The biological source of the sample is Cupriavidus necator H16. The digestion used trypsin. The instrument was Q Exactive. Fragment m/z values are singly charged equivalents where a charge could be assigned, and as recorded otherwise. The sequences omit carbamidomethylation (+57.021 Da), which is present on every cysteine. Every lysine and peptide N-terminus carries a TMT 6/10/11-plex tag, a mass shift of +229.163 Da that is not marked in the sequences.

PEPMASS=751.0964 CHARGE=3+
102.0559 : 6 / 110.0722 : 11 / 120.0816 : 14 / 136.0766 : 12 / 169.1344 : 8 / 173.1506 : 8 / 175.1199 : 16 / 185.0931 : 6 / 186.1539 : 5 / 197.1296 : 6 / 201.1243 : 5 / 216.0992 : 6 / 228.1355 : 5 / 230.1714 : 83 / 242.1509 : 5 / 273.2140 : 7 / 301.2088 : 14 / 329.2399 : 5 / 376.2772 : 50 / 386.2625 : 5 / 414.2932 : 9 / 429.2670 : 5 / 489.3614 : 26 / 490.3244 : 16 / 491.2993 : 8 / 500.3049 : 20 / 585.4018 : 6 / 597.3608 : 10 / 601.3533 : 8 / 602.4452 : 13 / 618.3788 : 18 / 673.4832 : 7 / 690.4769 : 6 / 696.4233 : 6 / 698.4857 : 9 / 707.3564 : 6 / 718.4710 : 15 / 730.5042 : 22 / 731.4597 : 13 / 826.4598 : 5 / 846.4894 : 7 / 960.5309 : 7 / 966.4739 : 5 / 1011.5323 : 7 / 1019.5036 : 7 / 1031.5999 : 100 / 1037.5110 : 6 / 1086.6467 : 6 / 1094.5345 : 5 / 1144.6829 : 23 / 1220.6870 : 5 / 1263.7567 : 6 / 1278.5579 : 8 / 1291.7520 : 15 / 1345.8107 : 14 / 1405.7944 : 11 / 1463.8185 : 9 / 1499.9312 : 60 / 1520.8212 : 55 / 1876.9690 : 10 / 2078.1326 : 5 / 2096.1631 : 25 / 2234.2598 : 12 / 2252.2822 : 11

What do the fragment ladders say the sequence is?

Given a precursor m/z of 751.0964 and a charge of 3+, the neutral mass equals 2250.267 Da.

Starting from water plus a proton (19.018), the y series reads from the C-terminus:
y1 376.2772: +357.2594 = K(+229.16)
y2 490.3244: +114.0472 = N
y3 618.3788: +128.0544 = Q
y4 731.4597: +113.0809 = L/I
y5 846.4894: +115.0297 = D
y6 960.5309: +114.0415 = N
y8 1220.6870: +260.1561 = perhaps F + L/I (order unknown)
Taking the last y ion from MH+ leaves 1030.59 = a stretch of undetermined residues

b series, N-terminal residue first, counted from a proton (1.007):
b2 718.4710: +717.4637 = perhaps K(+229.16) + M, after taking off the terminal +229.16 (order unknown)
b 1031.5999: +313.1289 = a stretch of undetermined residues
b 1144.6829: +113.0830 = L/I
b 1291.7520: +147.0691 = F
b 1405.7944: +114.0424 = N
b 1520.8212: +115.0268 = D

Combined: [717.4637][313.1289]LFNDLQNK. These steps give only the mass of each gap. I and L are not distinguished.

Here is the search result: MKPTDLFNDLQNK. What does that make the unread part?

- [TMT6plex]-MK[TMT6plex]: calculated 717.461, observed 717.4637
- PTD: calculated 313.127, observed 313.1289
The peptide's calculated mass is 2250.265 Da.

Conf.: very high
Matched peaks:
376.2772 y1+
490.3244 y2+
618.3788 y3+
731.4597 y4+
846.4894 y5+
960.5309 y6+
1220.6870 y8+
718.4710 b2+
1031.5999 b5+
1144.6829 b6+
1291.7520 b7+
1405.7944 b8+
1520.8212 b9+
601.3533 y3-NH3+
690.4769 a2+
1263.7567 a7+
120.0816 imm F
230.1714 whole tag